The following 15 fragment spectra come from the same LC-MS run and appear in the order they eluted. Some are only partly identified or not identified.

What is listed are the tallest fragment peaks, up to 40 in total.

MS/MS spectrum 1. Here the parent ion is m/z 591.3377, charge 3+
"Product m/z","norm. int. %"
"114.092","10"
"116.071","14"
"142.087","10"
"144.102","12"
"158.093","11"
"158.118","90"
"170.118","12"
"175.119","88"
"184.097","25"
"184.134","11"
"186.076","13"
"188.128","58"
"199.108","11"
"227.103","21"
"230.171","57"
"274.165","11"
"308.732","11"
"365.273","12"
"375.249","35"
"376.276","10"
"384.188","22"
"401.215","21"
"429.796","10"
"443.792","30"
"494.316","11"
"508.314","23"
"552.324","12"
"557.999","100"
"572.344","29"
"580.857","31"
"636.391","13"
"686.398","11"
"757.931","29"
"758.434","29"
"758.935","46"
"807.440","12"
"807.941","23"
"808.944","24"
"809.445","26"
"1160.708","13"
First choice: (+229.16)-GK(+229.16)LEEQK(+100.02)PER (confidence 90%)
Fragment assignments: 158.093: y1-NH3 | 175.119: y1 | 230.171: tag ion | 384.188: y3-NH3 | 401.215: y3 | 443.792: b4^2 | 508.314: b5^2 | 572.344: b6^2 | 686.398: b7^2

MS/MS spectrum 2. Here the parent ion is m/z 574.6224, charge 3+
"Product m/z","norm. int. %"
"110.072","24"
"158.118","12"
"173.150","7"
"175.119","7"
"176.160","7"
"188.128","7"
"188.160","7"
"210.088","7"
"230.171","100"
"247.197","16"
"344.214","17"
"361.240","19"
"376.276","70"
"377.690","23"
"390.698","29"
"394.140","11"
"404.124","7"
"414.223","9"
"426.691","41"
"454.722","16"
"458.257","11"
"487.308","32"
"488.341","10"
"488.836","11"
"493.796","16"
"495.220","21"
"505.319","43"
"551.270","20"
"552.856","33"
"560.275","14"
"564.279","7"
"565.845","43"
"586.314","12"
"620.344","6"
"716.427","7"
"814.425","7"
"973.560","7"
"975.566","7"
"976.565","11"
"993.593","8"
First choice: no reliable match

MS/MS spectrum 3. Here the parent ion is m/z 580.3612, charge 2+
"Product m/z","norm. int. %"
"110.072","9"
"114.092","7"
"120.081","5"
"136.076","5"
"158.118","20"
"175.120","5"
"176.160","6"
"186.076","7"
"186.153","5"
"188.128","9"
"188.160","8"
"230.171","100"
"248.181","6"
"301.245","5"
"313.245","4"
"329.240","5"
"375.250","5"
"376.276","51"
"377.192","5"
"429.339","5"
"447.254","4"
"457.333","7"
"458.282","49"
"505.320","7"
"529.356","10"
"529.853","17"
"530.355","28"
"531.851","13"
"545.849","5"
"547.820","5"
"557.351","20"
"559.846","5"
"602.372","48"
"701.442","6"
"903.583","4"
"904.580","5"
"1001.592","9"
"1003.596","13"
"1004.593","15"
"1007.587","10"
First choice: no peptide assigned

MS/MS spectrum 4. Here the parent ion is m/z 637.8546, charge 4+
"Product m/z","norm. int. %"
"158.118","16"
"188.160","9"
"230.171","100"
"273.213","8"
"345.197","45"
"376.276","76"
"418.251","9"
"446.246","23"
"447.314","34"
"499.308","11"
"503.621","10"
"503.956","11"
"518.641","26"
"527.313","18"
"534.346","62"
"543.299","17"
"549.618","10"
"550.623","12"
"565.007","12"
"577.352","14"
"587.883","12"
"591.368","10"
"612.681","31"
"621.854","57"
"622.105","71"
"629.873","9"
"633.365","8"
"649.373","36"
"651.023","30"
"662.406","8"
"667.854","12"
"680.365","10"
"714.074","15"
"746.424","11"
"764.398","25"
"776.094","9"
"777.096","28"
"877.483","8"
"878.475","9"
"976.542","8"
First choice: (+229.16)-DTPPK(+229.16)RE(+14.02)EM(+15.99)VLDDSAK(+229.16) (confidence 45%) / (+229.16)-DTPPK(+229.16)REE(+14.02)M(+15.99)VLDDSAK(+229.16) (confidence 45%)
Fragment assignments (best match): 230.171: tag ion | 345.197: b1 | 376.276: y1 | 418.251: a2 | 446.246: b2 | 447.314: y2 | 499.308: b5^2 | 534.346: y3 | 543.299: b3 | 621.854: prec-CH4SO^4 | 622.105: prec-CH4SO^4 isotope | 649.373: y4 | 764.398: y5 | 877.483: y6

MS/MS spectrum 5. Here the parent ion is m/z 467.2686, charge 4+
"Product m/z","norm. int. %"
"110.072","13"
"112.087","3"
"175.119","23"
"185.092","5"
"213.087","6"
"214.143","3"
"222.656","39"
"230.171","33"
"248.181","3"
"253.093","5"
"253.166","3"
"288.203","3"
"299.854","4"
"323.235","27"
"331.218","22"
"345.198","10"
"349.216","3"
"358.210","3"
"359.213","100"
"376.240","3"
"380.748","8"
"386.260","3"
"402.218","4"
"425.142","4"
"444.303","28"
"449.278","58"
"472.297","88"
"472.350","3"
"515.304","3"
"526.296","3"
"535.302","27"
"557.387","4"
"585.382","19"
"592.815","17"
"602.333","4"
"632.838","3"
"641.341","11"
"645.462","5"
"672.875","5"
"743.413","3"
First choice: (+229.16)-EILPDGDHDLK(+229.16)R (confidence 99%)
Fragment assignments: 110.072: immonium H | 112.087: immonium R-NH3 | 175.119: y1 | 185.092: int(PD-CO) | 213.087: int(PD) | 230.171: tag ion | 253.093: int(DH) | 299.854: y5^3 | 323.235: y3^2 | 331.218: a1 | 359.213: b1 | 380.748: y4^2 | 425.142: int(DGDH) | 444.303: a2 | 449.278: y5^2 | 472.297: b2 | 526.296: y7-H2O^2 | 535.302: y7^2 | 557.387: a3 | 585.382: b3 | 592.815: y8^2 | 641.341: y9^2 | 645.462: y3

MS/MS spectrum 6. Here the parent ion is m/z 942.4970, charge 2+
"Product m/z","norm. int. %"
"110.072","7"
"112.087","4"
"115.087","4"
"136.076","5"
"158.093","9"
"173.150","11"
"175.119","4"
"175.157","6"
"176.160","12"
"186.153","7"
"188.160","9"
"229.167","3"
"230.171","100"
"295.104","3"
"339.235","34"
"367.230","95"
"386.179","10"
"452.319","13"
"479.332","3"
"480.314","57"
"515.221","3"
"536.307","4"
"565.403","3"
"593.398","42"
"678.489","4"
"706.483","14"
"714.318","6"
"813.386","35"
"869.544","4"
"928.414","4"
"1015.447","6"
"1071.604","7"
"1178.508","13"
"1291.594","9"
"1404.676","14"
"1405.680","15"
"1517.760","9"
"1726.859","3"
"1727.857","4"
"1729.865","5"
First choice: (+229.16)-HILIYSDVAQED(-18.01)GGR (confidence 85%)
Fragment assignments: 110.072: immonium H | 112.087: immonium R-NH3 | 136.076: immonium Y | 158.093: y1-NH3 | 175.119: y1 | 230.171: tag ion | 339.235: a1 | 367.230: b1 | 386.179: y4 | 452.319: a2 | 480.314: b2 | 515.221: y5 | 536.307: b7^2 | 565.403: a3 | 593.398: b3 | 678.489: a4 | 706.483: b4 | 714.318: y7 | 813.386: y8 | 869.544: b5 | 928.414: y9 | 1015.447: y10 | 1071.604: b7 | 1178.508: y11 | 1291.594: y12 | 1404.676: y13 | 1405.680: y13 isotope | 1517.760: y14

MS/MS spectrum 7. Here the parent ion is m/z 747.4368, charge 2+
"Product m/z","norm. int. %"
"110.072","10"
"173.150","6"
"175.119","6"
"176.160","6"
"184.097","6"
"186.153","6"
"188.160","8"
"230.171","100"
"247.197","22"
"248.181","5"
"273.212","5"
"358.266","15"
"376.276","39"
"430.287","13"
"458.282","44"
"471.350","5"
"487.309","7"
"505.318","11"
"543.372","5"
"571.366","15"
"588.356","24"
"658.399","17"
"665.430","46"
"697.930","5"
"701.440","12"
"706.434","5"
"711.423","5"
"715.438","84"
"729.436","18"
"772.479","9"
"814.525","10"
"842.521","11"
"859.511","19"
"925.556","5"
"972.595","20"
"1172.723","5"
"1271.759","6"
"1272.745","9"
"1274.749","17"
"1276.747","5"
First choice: (+229.16)-K(+100.02)LSAIM(+15.99)EK(+229.16) (confidence 90%)
Fragment assignments: 230.171: tag ion | 358.266: y1-H2O | 376.276: y1 | 430.287: a1 | 458.282: b1 | 487.309: y2-H2O | 505.318: y2 | 543.372: a2 | 571.366: b2 | 588.356: y3-CH4SO | 658.399: b3 | 701.440: a4 | 711.423: b4-H2O | 715.438: prec-CH4SO^2 | 729.436: b4 | 772.479: y5-CH4SO | 814.525: a5 | 842.521: b5 | 859.511: y6-CH4SO | 925.556: b6-CH4SO | 972.595: y7-CH4SO

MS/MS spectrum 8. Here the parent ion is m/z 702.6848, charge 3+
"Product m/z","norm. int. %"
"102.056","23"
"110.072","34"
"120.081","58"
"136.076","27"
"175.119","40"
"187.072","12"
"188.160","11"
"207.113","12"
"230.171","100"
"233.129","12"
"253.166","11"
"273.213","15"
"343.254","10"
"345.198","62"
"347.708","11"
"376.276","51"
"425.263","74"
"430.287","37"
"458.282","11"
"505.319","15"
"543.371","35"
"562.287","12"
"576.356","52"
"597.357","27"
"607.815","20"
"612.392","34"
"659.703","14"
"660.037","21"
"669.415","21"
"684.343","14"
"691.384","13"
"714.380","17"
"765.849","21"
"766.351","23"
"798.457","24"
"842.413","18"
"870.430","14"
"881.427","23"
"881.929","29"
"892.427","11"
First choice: (+229.16)-DIRPYC(+57.02)YW(+31.99)DAEK(+229.16) (confidence 90%)
Fragment assignments: 102.056: immonium E | 136.076: immonium Y | 230.171: tag ion | 253.166: y2^2 | 345.198: b1 | 347.708: b4-NH3^2 | 376.276: y1 | 430.287: a2 | 458.282: b2 | 505.319: y2 | 576.356: y3 | 597.357: b3-NH3 | 691.384: y4 | 765.849: b9^2 | 766.351: b9^2 isotope | 881.427: y11^2 | 881.929: y11^2 isotope | 892.427: y5-NH3

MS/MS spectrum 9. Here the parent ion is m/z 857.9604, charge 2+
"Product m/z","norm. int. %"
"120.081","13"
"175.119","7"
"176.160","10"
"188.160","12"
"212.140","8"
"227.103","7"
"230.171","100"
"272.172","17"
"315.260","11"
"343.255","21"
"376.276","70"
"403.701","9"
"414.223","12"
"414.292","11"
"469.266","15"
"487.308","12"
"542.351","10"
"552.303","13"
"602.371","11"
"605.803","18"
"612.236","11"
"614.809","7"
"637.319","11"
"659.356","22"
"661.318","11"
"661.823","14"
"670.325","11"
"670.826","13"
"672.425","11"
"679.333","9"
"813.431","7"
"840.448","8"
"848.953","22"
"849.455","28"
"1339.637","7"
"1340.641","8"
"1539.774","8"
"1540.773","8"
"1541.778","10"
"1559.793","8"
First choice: (+229.16)-LAQGEYIAPEK(+229.16) plus a calcium ion in place of two protons (+37.947 Da), site not determined (confidence 90%)
Fragment assignments: 230.171: tag ion | 315.260: a1 | 343.255: b1 | 376.276: y1 | 414.292: b2 | 487.308: y2-H2O | 542.351: b3 | 602.371: y3 | 848.953: prec-H2O^2 | 849.455: prec-H2O^2 isotope | 1339.637: b10 | 1340.641: b10 isotope

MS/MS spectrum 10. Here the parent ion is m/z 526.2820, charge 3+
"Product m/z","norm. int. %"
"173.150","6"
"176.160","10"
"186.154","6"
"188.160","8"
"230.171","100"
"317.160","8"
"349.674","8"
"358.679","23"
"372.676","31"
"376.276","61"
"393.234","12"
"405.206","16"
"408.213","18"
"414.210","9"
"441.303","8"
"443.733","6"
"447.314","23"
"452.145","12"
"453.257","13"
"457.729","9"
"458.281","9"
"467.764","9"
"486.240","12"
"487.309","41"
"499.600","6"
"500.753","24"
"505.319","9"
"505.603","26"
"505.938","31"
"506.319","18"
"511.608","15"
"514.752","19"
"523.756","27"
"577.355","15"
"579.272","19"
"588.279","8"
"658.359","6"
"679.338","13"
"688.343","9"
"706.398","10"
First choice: (+229.16)-YLAEVATGEK(+229.16) and a calcium ion in place of two protons (+37.947 Da), position not fixed by the fragments (confidence 90%)
Fragment assignments: 230.171: tag ion | 376.276: y1 | 393.234: b1 | 487.309: y2-H2O | 505.319: y2 | 506.319: b2 | 577.355: b3

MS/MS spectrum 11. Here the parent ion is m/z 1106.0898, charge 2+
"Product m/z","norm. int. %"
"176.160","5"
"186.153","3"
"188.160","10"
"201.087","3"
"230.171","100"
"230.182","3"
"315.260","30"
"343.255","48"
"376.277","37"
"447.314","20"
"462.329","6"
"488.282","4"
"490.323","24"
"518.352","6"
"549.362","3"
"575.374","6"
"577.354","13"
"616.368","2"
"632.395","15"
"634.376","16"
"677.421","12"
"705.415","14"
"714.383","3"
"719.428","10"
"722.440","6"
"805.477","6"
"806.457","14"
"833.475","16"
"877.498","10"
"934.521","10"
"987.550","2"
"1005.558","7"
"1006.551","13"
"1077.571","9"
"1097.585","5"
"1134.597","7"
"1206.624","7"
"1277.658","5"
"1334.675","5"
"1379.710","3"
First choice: (+229.16)-LFSGAQTAEAEASSGGAAK(+229.16) (confidence 99%)
Fragment assignments: 201.087: int(AE) | 230.171: tag ion | 315.260: a1 | 343.255: b1 | 376.277: y1 | 447.314: y2 | 462.329: a2 | 490.323: b2 | 518.352: y3 | 549.362: a3 | 575.374: y4 | 577.354: b3 | 616.368: b4-H2O | 632.395: y5 | 634.376: b4 | 677.421: a5 | 705.415: b5 | 719.428: y6 | 805.477: a6 | 806.457: y7 | 833.475: b6 | 877.498: y8 | 934.521: b7 | 987.550: b8-H2O | 1005.558: b8 | 1006.551: y9 | 1077.571: y10 | 1097.585: prec-NH3^2 | 1134.597: b9 | 1206.624: y11 | 1277.658: y12 | 1334.675: b11

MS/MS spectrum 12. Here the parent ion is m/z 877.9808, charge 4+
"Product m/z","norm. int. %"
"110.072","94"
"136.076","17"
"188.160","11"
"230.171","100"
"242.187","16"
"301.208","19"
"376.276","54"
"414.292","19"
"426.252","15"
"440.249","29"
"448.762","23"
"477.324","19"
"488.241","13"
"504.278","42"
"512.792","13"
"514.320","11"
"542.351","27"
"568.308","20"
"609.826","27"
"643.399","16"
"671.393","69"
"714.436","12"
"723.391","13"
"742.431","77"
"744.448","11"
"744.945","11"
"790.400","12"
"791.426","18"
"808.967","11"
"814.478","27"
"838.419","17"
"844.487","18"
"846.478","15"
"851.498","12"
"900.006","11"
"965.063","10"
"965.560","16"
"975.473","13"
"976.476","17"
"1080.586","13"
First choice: (+229.16)-ALQEAHQQTLDDLQAEEDK(+229.16)VN(-17.03)TLTK(+229.16) (confidence 35%)
Fragment assignments: 110.072: immonium H | 230.171: tag ion | 301.208: b1 | 376.276: y1 | 414.292: b2 | 440.249: b6^2 | 477.324: y2 | 504.278: b7^2 | 542.351: b3 | 568.308: b8^2 | 609.826: b9-H2O^2 | 643.399: a4 | 671.393: b4 | 714.436: a5 | 742.431: b5 | 744.945: y9^2 | 790.400: b12^2 | 900.006: y12-H2O^2 | 1080.586: y15^2

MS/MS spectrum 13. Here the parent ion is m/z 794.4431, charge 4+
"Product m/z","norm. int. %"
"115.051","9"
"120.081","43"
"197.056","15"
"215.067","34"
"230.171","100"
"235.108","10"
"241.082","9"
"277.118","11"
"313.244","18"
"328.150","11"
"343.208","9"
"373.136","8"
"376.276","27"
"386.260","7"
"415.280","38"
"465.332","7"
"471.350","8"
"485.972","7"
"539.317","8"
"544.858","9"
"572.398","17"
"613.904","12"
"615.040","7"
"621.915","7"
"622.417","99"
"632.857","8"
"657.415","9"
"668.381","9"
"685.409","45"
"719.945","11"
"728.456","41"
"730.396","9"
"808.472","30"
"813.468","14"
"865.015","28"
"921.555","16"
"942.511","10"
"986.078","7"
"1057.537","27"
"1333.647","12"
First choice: (+229.16)-NLK(+100.02)QEDFELLC(+57.02)PDGTRK(+229.16)PVK(+229.16) (confidence 90%)
Fragment assignments: 120.081: immonium F | 230.171: tag ion | 277.118: int(FE) | 343.208: b3^2 | 373.136: int(QED) | 376.276: y1 | 415.280: y7^3 | 465.332: y4^2 | 485.972: y9^3 | 539.317: y10^3 | 572.398: y3 | 613.904: y7-NH3^2 | 622.417: y7^2 | 657.415: a3 | 668.381: b3-NH3 | 685.409: b3 | 719.945: y9-NH3^2 | 728.456: y9^2 | 808.472: y10^2 | 813.468: b4 | 865.015: y11^2 | 921.555: y12^2 | 942.511: b5 | 986.078: y13^2 | 1057.537: b6 | 1333.647: b8

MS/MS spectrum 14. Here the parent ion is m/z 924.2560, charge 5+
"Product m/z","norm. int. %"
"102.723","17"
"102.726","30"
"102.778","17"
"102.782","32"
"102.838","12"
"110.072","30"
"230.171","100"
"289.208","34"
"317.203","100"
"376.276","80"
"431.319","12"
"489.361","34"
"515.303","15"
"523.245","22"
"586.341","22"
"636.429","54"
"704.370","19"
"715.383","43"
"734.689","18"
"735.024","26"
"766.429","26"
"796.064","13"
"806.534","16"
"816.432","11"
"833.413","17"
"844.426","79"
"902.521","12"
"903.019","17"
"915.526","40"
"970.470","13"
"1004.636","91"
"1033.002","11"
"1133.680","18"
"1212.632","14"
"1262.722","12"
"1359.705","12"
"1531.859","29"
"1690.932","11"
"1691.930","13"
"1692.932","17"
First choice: (+229.16)-HEAFESDLAAHQDRVEHIAALAQELNELDYHEAASVNSR isolated at M+2 (confidence 55%)
Fragment assignments: 110.072: immonium H | 230.171: tag ion | 523.245: b7^2 | 704.370: y7 | 734.689: b17^3 | 735.024: b17^3 isotope | 796.064: b19^3 | 833.413: y8 | 970.470: y9 | 1033.002: b16^2

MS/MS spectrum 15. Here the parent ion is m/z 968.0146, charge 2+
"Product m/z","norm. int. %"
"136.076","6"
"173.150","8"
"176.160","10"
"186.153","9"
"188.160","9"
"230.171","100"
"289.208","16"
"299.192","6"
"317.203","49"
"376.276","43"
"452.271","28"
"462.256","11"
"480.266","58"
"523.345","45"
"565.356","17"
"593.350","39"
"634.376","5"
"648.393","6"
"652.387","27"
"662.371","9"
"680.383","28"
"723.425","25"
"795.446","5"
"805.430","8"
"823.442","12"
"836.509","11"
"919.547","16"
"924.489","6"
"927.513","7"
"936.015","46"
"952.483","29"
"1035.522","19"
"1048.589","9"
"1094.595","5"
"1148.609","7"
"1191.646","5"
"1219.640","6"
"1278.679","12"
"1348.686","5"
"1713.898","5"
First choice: (+229.16)-SYLSE(+14.02)EM(+15.99)IAEFK(+229.16) (confidence 90%)
Fragment assignments: 136.076: immonium Y | 230.171: tag ion | 289.208: a1 | 317.203: b1 | 376.276: y1 | 452.271: a2 | 462.256: b2-H2O | 480.266: b2 | 523.345: y2 | 565.356: a3 | 593.350: b3 | 634.376: y3-H2O | 652.387: y3 | 662.371: b4-H2O | 680.383: b4 | 723.425: y4 | 795.446: a5 | 805.430: b5-H2O | 823.442: b5 | 836.509: y5 | 919.547: y6-CH4SO | 924.489: a6 | 936.015: prec-CH4SO^2 | 952.483: b6 | 1035.522: b7-CH4SO | 1048.589: y7-CH4SO | 1148.609: b8-CH4SO | 1191.646: y8-CH4SO | 1219.640: b9-CH4SO | 1278.679: y9-CH4SO | 1348.686: b10-CH4SO

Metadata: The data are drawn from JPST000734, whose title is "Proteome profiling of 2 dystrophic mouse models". Sampled organism(s): Mus musculus. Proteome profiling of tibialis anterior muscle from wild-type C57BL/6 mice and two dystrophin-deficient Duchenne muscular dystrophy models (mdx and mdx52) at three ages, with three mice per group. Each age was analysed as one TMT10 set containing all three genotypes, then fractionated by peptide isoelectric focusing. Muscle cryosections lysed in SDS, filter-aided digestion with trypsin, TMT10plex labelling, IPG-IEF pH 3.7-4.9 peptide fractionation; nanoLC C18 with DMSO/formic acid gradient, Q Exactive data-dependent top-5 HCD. Cleavage enzyme: trypsin. Recorded with HCD fragmentation (instrument: Q Exactive).